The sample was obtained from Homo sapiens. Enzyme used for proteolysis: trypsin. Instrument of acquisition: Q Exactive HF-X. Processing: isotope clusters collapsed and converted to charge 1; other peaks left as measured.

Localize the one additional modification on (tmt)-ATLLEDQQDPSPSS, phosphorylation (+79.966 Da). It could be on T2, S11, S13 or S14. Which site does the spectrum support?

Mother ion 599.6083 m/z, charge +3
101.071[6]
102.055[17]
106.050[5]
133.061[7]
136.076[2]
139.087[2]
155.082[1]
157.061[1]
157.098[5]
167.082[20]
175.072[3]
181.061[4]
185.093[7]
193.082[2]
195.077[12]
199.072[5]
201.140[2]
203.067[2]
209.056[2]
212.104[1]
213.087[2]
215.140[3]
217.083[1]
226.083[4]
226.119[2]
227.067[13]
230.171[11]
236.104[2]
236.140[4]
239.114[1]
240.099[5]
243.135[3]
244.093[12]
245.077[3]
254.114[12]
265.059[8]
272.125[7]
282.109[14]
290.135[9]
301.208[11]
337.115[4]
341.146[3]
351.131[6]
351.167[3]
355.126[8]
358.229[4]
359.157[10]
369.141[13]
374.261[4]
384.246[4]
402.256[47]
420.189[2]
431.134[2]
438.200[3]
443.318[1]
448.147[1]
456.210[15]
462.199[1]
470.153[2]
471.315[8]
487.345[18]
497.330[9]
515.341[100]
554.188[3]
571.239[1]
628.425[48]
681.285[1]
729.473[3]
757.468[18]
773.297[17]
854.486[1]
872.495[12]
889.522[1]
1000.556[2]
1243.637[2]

The assignment to S11 agrees with y2 at 193.082 and y3 at 290.135, while the assignment to S13 does not. Putting the modification on S11 matches y1 at 106.050, y2 at 193.082 and y3 at 290.135; putting it on S14 does not. What is seen for b2 at 402.256, b3 at 515.341 and b4 at 628.425 fits S11 and does not fit T2. S11 bears the modification, and the peptide is (tmt)-ATLLEDQQDPS(ph)PSS.

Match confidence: very high
Interpreted peaks: 101.07 (immonium Q) | 102.06 (immonium E) | 106.05 (y1) | 157.10 (int(PS-CO)) | 167.08 (int(PS-H2O)) | 175.07 (y2-H2O) | 185.09 (int(PS)) | 193.08 (y2) | 213.09 (int(DP)) | 215.14 (int(TL)) | 217.08 (int(ED-CO)) | 227.07 (int(ED-H2O)) | 230.17 (tag ion) | 243.14 (int(LE)) | 244.09 (int(DQ)) | 245.08 (int(ED)) | 265.06 (int(PS(ph))) | 272.13 (y3-H2O) | 290.14 (y3) | 301.21 (b1) | 341.15 (int(QDP)) | 359.16 (y4-H3PO4) | 374.26 (a2) | 384.25 (b2-H2O) | 402.26 (b2) | 456.21 (y5-H3PO4) | 487.35 (a3) | 497.33 (b3-H2O) | 515.34 (b3) | 554.19 (y5) | 571.24 (y6-H3PO4) | 628.43 (b4) | 729.47 (a5) | 757.47 (b5) | 854.49 (b6-H2O) | 872.50 (b6) | 1000.56 (b7) | 1243.64 (b9)